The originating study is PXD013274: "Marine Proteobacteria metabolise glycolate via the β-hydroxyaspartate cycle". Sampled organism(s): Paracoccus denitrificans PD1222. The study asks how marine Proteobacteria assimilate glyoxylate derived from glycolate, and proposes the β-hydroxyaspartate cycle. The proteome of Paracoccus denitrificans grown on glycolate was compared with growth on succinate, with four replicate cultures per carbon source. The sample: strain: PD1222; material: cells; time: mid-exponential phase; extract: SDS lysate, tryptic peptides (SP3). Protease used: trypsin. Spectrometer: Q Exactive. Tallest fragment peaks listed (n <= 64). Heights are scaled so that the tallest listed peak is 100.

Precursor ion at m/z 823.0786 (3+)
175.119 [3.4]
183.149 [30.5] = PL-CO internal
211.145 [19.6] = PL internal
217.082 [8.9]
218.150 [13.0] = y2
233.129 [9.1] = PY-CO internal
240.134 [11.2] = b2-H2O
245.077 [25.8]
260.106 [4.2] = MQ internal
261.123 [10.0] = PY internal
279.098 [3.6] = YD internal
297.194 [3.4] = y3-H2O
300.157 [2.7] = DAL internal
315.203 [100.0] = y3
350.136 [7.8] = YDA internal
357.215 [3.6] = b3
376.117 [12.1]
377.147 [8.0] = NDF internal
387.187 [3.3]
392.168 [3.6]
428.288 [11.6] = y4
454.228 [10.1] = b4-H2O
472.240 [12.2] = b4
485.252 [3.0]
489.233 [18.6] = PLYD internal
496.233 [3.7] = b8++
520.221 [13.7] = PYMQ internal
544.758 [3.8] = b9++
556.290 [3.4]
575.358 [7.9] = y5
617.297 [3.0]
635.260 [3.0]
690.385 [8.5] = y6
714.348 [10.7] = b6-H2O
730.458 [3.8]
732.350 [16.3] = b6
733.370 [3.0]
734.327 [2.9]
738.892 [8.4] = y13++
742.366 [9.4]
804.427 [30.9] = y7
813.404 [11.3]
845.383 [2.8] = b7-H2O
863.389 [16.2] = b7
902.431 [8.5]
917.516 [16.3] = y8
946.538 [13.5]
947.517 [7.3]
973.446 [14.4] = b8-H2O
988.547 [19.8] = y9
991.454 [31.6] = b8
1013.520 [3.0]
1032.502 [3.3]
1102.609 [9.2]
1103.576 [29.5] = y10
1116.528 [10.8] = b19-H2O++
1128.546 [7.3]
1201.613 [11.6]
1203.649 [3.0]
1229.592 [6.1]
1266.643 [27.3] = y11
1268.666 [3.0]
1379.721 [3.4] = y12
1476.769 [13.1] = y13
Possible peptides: {"EKVDPYMQPLYDALNDFLPAK": "99%"}
Elemental formula: C114H171N25O34S | Error: -0.1 ppm | From protein: PhoH-like protein (Pden_3692, A1B8B5) | Protein positions: 199-219 | Organism: Paracoccus denitrificans